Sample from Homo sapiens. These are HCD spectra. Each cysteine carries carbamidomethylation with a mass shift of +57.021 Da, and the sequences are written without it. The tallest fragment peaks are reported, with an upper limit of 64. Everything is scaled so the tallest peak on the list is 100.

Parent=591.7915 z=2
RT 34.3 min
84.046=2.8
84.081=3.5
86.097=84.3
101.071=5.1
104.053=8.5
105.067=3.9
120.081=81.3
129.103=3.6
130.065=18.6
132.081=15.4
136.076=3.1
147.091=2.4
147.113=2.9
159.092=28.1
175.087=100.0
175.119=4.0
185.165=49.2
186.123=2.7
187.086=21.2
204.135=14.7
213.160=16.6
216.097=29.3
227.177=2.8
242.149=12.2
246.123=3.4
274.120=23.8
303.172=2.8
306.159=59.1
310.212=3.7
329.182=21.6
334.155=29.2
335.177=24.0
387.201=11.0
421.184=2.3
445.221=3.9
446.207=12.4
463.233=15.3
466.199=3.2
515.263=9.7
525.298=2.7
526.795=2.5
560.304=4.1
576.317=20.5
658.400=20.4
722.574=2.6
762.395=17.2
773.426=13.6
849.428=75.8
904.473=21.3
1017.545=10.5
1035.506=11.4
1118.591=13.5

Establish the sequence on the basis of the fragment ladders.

Precursor neutral mass is 1181.568 Da (m/z 591.7915, charge state 2+).

y ions: C-terminus first, starting mass water plus a proton (19.018):
y1 147.113: +128.095 = K
y2 204.135: +57.022 = G
y3 335.177: +131.042 = M
y4 463.233: +128.056 = Q
y5 576.317: +113.084 = L/I
y6 762.395: +186.078 = W
y7 849.428: +87.033 = S
y8 1035.506: +186.078 = W
Going from the last y ion to the whole peptide (MH+): 147.07 = F

From the N-terminus, the b series, with one proton (1.007) as its origin:
b2 334.155: +333.148 = a gap (could be F + W, in either order)
b3 421.184: +87.029 = S

FWSWLQMGK matches; calculated mass 1181.569 Da. Telling L from I takes more than these masses.

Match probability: 99%
Interpreted peaks: immonium Q-NH3 = 84.046, immonium K-NH3 = 84.081, immonium L/I = 86.097, immonium Q = 101.071, immonium M = 104.053, immonium F = 120.081, y1-H2O = 129.103, y1 = 147.113, immonium W = 159.092, y2-H2O = 186.123, y2 = 204.135, LQ internal = 242.149, WS-CO internal = 246.123, WS internal = 274.120, a2 = 306.159, b2 = 334.155, y3 = 335.177, SWL internal = 387.201, b3 = 421.184, y4-H2O = 445.221, y4-NH3 = 446.207, y4 = 463.233, SWLQ internal = 515.263, y5 = 576.317, y6 = 762.395, y7 = 849.428, y8 = 1035.506